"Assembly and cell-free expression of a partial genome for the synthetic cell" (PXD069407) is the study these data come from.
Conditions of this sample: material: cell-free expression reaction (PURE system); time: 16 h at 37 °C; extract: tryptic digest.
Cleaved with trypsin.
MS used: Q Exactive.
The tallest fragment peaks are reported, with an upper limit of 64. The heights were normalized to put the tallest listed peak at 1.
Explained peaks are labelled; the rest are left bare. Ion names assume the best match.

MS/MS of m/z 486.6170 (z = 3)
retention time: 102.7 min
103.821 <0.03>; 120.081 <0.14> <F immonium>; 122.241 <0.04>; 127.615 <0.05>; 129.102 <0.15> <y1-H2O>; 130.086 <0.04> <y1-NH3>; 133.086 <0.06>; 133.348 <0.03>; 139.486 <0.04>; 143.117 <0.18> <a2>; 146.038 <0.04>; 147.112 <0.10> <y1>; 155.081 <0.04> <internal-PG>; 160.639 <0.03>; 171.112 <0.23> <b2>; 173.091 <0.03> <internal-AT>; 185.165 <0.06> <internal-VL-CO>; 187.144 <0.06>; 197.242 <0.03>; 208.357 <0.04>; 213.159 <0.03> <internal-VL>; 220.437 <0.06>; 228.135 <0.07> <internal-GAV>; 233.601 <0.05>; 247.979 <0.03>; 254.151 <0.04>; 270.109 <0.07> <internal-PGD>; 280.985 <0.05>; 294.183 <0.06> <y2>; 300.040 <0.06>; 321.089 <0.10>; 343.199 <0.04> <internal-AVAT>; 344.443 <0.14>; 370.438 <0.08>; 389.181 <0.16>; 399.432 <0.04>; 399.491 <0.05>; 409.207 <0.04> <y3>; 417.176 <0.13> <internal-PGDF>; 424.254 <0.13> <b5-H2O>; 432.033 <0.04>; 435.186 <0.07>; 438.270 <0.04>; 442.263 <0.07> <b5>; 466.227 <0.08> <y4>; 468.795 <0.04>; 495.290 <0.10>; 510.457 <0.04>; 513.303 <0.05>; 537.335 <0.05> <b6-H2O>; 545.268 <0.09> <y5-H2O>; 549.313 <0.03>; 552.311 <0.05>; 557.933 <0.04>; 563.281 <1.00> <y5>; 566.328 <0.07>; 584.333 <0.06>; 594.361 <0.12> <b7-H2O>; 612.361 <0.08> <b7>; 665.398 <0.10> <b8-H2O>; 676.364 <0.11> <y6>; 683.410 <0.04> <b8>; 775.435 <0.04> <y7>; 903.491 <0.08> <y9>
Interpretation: VAVATIGAVLPGDFK
Confidence: 0.99
Mods: none
Chemical formula: C68H112N16O19
Theoretical neutral mass: 1456.8290 Da
Share of listed intensity explained: 64%
Bond coverage: 11 of 14
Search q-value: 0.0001
Protein match: Phenylalanine--tRNA ligase beta subunit (pheT, Q8XE32)
Location: 90-104
Precursor neutral mass: 1456.829 Da
Order taken from the database: V1-A2, V3-T5